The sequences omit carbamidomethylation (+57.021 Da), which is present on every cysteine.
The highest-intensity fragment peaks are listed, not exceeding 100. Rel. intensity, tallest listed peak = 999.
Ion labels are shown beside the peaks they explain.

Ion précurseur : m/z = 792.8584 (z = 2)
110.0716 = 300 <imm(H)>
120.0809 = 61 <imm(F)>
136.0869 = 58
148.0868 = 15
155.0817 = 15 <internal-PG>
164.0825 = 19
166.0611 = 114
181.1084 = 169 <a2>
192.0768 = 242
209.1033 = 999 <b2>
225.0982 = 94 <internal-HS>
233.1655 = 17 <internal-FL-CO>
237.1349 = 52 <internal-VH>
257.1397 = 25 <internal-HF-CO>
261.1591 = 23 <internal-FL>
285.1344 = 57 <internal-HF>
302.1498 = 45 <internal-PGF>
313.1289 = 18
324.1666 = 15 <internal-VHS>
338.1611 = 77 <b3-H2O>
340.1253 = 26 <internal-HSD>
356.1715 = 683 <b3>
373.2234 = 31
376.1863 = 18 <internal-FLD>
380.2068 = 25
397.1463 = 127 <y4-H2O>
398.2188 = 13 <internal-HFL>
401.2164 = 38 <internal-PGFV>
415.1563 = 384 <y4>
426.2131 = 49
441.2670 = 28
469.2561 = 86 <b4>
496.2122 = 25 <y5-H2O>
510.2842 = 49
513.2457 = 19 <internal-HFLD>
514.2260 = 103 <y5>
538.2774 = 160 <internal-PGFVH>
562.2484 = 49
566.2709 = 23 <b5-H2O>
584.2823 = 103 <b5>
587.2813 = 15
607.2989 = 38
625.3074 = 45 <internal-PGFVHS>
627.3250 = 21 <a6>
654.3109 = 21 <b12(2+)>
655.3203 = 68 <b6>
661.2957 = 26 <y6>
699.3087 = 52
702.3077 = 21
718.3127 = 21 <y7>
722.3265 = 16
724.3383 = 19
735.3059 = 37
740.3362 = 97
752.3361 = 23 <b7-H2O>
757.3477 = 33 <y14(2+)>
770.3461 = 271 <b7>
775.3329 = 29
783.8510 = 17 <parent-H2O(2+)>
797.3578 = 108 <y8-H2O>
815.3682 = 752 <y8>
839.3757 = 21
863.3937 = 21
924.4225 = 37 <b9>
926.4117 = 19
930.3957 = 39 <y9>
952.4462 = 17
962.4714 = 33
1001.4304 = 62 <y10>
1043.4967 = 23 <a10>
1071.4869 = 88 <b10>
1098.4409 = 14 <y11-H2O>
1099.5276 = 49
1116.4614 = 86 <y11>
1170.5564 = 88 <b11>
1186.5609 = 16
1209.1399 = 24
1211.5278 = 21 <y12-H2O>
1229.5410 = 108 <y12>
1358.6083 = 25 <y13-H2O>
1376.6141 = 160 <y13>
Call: AHFLDADPGFVHSDG
Confidence: 99%
PTMs: none
Chemical formula: C71H97N19O23
Theoretical neutral mass: 1583.7005 Da
Mass error: +1.1 ppm
Intensity explained: 83%
Bond coverage: 12 of 14
Source protein: Platelet-activating factor acetylhydrolase IB subunit alpha1 (PAFAH1B3, Q15102)
Neutral mass: 1583.702 Da
Residues whose order the peaks leave open: S13-G15

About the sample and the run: The sample derives from Homo sapiens. The peptide ions were fragmented by HCD.